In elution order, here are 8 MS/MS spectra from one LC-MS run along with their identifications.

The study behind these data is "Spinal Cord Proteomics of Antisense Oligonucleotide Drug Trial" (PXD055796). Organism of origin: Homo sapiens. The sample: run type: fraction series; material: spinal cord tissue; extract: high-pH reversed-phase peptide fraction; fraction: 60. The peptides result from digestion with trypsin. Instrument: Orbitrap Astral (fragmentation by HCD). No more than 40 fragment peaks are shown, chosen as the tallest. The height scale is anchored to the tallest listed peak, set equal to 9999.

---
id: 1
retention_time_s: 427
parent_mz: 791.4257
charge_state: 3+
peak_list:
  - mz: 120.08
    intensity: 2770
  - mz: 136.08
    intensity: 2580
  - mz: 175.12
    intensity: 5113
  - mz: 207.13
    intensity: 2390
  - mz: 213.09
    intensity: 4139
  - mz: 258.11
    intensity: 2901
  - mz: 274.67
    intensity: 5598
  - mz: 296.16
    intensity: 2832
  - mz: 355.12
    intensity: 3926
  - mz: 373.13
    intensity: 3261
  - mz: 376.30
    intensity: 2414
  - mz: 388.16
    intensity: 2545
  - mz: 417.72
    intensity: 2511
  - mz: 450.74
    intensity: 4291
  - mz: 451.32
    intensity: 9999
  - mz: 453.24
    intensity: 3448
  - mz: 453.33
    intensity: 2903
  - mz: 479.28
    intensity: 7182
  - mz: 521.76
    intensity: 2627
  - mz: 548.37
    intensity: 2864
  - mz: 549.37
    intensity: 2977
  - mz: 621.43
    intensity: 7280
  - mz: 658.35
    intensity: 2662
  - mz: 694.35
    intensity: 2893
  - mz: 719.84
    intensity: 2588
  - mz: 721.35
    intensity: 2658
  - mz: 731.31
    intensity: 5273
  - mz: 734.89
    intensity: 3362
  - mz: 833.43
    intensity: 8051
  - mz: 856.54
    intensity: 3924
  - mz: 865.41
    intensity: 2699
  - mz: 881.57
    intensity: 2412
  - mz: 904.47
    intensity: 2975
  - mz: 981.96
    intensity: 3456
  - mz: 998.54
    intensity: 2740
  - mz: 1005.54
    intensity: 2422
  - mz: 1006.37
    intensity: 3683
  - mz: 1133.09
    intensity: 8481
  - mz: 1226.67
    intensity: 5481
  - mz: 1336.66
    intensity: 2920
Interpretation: [TMTpro]-SSPAADAQEENLYAAVK[TMTpro]
Est. probability: 0.90
Competing matches: none in contention
Modified residues: a TMTpro tag on the N-terminus and a TMTpro tag on K17
Precursor mass error: +1.5 ppm
Share of listed intensity explained: 33%
Ions assigned:
* 136.08 = Y immonium
* 258.11 = internal AAD
* 355.12 = internal EEN-H2O
* 373.13 = internal EEN
* 451.32 = y_1
* 479.28 = b_2
* 621.43 = y_3
* 734.89 = y_10²⁺
* 833.43 = b_6
* 904.47 = b_7

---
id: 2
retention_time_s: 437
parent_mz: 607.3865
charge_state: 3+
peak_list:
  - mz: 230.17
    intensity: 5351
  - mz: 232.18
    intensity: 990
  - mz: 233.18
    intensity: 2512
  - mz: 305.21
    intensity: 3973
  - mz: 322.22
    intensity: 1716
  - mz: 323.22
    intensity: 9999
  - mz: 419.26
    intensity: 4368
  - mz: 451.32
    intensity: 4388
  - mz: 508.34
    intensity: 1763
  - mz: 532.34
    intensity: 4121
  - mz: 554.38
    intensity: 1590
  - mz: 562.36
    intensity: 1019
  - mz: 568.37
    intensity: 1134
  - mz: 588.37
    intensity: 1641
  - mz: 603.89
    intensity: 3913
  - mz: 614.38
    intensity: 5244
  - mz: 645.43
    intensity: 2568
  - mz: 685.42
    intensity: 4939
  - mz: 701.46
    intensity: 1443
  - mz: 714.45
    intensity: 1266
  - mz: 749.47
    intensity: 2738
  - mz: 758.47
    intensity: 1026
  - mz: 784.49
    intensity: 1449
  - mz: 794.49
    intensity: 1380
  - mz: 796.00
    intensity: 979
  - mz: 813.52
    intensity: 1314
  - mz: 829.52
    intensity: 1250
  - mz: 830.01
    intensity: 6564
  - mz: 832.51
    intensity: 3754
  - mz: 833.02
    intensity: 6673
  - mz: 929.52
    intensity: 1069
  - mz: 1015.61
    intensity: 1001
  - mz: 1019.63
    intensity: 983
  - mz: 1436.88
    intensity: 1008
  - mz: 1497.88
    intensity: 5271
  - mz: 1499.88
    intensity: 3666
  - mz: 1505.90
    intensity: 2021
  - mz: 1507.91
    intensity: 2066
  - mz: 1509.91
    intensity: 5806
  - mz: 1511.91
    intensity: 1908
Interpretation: [TMTpro]-NLLEK[TMTpro]YK[TMTpro]
Est. probability: 0.99
Competing matches: none in contention
Modified residues: a TMTpro tag on the N-terminus, a TMTpro tag on K5 and a TMTpro tag on K7
Precursor mass error: -0.7 ppm
Share of listed intensity explained: 32%
Species: Homo sapiens
Ions assigned:
* 305.21 = whole tag
* 419.26 = b_1
* 451.32 = y_1
* 532.34 = b_2
* 588.37 = y_4²⁺
* 603.89 = b_5²⁺
* 614.38 = y_2
* 645.43 = b_3
* 685.42 = b_6²⁺
* 701.46 = y_6²⁺

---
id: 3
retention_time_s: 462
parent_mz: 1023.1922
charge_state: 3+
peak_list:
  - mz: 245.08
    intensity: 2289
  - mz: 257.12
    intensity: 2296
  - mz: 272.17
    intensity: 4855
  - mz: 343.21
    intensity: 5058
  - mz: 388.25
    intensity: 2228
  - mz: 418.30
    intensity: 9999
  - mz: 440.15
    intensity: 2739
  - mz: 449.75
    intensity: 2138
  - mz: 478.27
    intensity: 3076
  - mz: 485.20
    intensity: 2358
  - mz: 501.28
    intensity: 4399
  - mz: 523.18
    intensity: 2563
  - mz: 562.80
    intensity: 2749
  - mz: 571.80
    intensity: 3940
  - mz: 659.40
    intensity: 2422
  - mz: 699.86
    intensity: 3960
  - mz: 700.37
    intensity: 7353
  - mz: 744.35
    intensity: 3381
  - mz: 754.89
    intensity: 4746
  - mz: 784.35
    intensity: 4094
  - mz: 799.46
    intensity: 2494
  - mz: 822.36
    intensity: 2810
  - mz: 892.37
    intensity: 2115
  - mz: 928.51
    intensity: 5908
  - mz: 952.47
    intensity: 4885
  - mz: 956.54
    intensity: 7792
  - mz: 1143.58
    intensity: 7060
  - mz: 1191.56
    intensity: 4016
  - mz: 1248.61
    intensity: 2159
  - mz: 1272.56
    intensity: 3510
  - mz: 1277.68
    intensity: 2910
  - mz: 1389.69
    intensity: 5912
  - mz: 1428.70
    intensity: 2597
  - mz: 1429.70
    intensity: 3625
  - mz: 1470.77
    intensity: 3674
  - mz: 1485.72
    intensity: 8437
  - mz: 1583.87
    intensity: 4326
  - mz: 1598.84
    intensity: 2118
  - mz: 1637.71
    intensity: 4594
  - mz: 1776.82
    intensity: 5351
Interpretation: [TMTpro]-LPSGPAEGEGQAALGPSTSEQNLASAAPR
Est. probability: 0.90
Competing matches: none in contention
Modified residues: a TMTpro tag on the N-terminus
Precursor mass error: +0.2 ppm
Share of listed intensity explained: 39%
Species: Homo sapiens
Ions assigned:
* 257.12 = internal GQA
* 272.17 = y_2
* 343.21 = y_3
* 418.30 = b_1
* 501.28 = y_5
* 659.40 = b_4
* 799.46 = y_8
* 956.54 = b_7
* 1143.58 = y_11
* 1428.70 = y_14
* 1429.70 = y_14+i
* 1485.72 = y_15
* 1598.84 = y_16

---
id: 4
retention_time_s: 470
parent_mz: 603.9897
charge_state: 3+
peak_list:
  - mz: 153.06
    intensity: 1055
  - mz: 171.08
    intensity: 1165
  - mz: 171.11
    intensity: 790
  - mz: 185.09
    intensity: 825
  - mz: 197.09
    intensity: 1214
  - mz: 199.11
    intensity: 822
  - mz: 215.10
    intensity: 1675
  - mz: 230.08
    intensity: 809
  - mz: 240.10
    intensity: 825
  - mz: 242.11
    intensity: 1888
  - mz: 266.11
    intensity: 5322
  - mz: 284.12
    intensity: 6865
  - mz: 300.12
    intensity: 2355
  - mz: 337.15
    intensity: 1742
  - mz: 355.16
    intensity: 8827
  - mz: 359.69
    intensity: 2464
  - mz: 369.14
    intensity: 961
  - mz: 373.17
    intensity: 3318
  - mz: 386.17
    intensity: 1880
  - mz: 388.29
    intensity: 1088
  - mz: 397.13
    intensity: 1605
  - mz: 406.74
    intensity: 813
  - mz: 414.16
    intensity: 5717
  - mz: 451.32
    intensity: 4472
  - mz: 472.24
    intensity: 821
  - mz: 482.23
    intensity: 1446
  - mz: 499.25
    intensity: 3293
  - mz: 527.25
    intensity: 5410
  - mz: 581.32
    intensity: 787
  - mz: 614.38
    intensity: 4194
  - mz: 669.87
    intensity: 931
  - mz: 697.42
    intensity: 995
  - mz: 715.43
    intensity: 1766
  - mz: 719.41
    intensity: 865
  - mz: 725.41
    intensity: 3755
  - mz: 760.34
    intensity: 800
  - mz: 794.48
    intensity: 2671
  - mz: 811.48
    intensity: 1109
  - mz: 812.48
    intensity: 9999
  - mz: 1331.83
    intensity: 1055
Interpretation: [Acetyl]-ATSAVPSDNLPTYK[TMTpro]
Est. probability: 0.99
Competing matches: none in contention
Modified residues: acetylation on the N-terminus and a TMTpro tag on K14
Precursor mass error: -0.4 ppm
Share of listed intensity explained: 67%
Species: Homo sapiens
Ions assigned:
* 171.11 = internal AV
* 185.09 = internal PS
* 197.09 = b_2-H2O
* 199.11 = internal PT
* 215.10 = b_2
* 230.08 = internal DN
* 284.12 = b_3-H2O
* 300.12 = internal PSD
* 355.16 = b_4-H2O
* 373.17 = b_4
* 406.74 = y_4²⁺
* 414.16 = internal PSDN
* 451.32 = y_1
* 472.24 = b_5
* 527.25 = internal PSDNL
* 614.38 = y_2
* 669.87 = y_9²⁺
* 697.42 = y_3-H2O
* 715.43 = y_3
* 719.41 = y_10²⁺
* 794.48 = y_4-H2O
* 812.48 = y_4

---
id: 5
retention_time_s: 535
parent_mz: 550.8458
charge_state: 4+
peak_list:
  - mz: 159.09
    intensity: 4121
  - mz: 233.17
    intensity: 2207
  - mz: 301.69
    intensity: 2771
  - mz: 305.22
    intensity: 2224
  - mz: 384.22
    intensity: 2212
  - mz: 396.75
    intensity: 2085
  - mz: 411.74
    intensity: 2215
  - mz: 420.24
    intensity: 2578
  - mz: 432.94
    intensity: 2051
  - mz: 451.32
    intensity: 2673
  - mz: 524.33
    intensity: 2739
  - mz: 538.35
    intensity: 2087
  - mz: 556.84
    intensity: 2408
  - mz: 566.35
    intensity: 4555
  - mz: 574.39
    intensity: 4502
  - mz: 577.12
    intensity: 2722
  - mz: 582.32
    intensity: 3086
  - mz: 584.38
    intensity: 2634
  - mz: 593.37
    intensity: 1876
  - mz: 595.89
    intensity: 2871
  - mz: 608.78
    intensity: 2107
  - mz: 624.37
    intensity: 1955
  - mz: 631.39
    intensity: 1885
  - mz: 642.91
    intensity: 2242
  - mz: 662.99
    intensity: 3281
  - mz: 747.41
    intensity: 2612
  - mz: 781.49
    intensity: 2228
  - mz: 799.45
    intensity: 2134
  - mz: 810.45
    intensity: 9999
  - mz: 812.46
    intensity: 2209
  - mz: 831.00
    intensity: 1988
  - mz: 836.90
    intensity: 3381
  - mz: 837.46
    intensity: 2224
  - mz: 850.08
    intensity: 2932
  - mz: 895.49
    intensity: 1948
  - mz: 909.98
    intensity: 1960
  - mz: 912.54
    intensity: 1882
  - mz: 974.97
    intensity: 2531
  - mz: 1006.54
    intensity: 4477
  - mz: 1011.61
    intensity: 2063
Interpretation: [TMTpro]-IGVVGWVK[TMTpro]NTSK[TMTpro]
Est. probability: 0.99
Competing matches: none in contention
Modified residues: a TMTpro tag on the N-terminus, a TMTpro tag on K8 and a TMTpro tag on K12
Precursor mass error: -0.9 ppm
Share of listed intensity explained: 22%
Species: Homo sapiens
Ions assigned:
* 159.09 = W immonium
* 305.22 = whole tag
* 451.32 = y_1
* 538.35 = y_2
* 574.39 = b_3
* 584.38 = y_5-H2O²⁺
* 593.37 = y_5²⁺
* 642.91 = y_6²⁺
* 781.49 = b_9²⁺

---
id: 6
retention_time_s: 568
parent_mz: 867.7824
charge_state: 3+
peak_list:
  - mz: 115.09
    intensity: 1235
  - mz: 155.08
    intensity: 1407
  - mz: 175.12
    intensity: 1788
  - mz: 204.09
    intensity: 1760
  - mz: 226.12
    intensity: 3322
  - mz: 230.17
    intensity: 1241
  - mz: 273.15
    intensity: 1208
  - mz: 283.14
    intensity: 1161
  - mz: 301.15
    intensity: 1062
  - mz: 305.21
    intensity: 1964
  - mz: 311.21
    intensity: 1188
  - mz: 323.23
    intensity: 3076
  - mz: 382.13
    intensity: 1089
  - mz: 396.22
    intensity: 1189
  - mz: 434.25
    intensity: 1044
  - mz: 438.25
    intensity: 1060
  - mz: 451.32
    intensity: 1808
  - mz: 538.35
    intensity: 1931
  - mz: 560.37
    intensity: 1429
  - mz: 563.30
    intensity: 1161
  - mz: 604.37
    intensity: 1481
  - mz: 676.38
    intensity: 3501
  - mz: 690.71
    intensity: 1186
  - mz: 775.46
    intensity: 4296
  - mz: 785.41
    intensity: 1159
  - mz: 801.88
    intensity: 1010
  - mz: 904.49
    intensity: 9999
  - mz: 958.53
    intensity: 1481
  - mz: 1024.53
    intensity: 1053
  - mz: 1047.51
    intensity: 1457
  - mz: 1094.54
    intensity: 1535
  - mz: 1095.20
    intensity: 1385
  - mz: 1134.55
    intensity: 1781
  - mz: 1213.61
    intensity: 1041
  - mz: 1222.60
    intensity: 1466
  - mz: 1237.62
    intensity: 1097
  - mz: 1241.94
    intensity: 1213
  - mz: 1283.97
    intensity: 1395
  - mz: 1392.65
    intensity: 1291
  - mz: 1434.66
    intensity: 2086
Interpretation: [TMTpro]-EELVEPQGPAISDFSC[Carbamidomethyl]SK[TMTpro]
Est. probability: 0.99
Competing matches: none in contention
Modified residues: a TMTpro tag on the N-terminus, carbamidomethylation on C16 and a TMTpro tag on K18
Precursor mass error: -1.4 ppm
Share of listed intensity explained: 48%
Species: Homo sapiens
Ions assigned:
* 226.12 = internal GPA
* 283.14 = internal PQG
* 305.21 = whole tag
* 434.25 = b_1
* 451.32 = y_1
* 538.35 = y_2
* 563.30 = b_2
* 676.38 = b_3
* 775.46 = b_4
* 785.41 = y_4
* 904.49 = b_5
* 1047.51 = y_6
* 1134.55 = y_7

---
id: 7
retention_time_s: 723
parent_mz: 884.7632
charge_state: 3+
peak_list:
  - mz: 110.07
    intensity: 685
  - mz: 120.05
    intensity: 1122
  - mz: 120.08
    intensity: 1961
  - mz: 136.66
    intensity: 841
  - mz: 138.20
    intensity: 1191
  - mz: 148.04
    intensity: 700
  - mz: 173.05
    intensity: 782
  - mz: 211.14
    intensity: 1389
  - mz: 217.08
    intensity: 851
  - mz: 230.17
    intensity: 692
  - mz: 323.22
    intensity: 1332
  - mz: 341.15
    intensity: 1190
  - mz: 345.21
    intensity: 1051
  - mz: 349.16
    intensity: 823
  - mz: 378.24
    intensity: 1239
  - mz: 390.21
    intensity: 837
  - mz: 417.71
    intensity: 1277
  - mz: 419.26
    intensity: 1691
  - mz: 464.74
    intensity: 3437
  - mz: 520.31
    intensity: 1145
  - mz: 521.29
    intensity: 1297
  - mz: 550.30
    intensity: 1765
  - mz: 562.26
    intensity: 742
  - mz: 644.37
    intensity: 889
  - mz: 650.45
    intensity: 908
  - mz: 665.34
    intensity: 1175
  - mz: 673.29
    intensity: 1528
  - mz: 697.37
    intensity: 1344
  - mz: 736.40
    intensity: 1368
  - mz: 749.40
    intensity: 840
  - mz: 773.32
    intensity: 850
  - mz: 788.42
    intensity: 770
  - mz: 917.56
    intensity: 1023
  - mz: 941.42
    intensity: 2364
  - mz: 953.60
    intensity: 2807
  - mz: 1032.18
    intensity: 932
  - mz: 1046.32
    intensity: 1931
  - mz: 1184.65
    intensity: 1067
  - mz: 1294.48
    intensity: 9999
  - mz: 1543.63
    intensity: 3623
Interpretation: [TMTpro]-NMFHPM[Oxidation]DFEDDPLVLNEIR
Est. probability: 0.90
Competing matches: none in contention
Modified residues: a TMTpro tag on the N-terminus and oxidation on M6
Precursor mass error: -0.3 ppm
Share of listed intensity explained: 16%
Species: Homo sapiens
Ions assigned:
* 110.07 = H immonium
* 120.08 = F immonium
* 417.71 = b_4²⁺
* 419.26 = b_1
* 550.30 = b_2
* 644.37 = y_5
* 697.37 = b_3

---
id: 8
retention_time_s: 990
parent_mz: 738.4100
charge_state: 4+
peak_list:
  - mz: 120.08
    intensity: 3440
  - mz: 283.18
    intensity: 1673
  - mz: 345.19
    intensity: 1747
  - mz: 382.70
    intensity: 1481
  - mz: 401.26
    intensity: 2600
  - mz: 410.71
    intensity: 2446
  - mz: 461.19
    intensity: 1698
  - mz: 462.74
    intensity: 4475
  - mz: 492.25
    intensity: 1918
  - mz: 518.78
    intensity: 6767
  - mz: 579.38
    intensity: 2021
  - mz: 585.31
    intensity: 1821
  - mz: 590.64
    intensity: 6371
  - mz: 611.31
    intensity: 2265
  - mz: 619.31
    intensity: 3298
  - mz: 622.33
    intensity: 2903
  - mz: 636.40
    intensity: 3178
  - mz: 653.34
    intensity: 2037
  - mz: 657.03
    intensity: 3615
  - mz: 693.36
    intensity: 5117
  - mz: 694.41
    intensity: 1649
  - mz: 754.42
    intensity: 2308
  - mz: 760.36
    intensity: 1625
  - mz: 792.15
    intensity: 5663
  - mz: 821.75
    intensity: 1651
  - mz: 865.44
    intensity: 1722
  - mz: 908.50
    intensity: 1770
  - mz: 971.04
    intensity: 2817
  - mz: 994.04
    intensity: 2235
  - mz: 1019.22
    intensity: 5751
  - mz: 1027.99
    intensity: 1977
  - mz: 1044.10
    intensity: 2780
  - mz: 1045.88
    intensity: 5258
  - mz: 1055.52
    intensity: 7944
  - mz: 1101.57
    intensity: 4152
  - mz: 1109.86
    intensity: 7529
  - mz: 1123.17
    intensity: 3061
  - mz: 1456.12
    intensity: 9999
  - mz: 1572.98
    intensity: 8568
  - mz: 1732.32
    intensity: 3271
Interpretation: [TMTpro]-GEMAATPAGFAQLTHLLMGLAGGK[TMTpro]
Est. probability: 0.90
Competing matches: none in contention
Modified residues: a TMTpro tag on the N-terminus and a TMTpro tag on K24
Precursor mass error: +1.5 ppm
Share of listed intensity explained: 14%
Species: Homo sapiens
Ions assigned:
* 120.08 = F immonium
* 283.18 = y_3²⁺
* 636.40 = y_4
* 693.36 = b_4
* 865.44 = b_6
* 1101.57 = b_19²⁺